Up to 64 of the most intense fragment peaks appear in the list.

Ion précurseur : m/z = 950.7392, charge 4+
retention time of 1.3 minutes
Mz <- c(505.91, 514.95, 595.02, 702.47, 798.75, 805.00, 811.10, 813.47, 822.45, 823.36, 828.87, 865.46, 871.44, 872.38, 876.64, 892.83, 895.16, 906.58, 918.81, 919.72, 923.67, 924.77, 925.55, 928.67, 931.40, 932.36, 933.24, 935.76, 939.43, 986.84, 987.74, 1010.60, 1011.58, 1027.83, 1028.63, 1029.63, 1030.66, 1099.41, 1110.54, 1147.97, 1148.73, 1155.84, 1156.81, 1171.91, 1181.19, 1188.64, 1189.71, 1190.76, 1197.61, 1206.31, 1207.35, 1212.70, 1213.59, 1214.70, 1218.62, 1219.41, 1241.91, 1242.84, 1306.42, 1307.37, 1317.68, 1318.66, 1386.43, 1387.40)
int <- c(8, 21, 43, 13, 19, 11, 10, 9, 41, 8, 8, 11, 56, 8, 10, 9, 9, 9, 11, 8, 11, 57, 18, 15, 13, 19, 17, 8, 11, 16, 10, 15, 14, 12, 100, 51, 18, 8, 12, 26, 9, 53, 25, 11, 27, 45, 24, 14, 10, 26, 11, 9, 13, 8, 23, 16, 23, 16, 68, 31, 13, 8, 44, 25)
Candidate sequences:
#1 NWALFMEAPEQRELMPLNIPMVTAISQAMRLAK (prob. 90%)
PTMs: none
Formula: C169H275N45O46S4
Theoretical neutral mass: 3798.9446 Da
Matched intensity: 11%
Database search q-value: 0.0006
Order not fixed by the main ion series: N1-E10, R12-K33
Fragment annotation: 828.87 is y22³⁺ | 871.44 is y23³⁺ | 1306.42 is y23²⁺ or b22²⁺ | 1317.68 is b11 | 1318.66 is b11+i

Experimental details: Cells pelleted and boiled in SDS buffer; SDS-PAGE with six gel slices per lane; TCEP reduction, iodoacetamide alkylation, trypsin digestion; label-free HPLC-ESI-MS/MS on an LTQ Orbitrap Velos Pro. Enzymatic digestion was performed using trypsin. Spectrometer: LTQ Orbitrap Velos. MS2 resolution: low (0.5 m/z tolerance).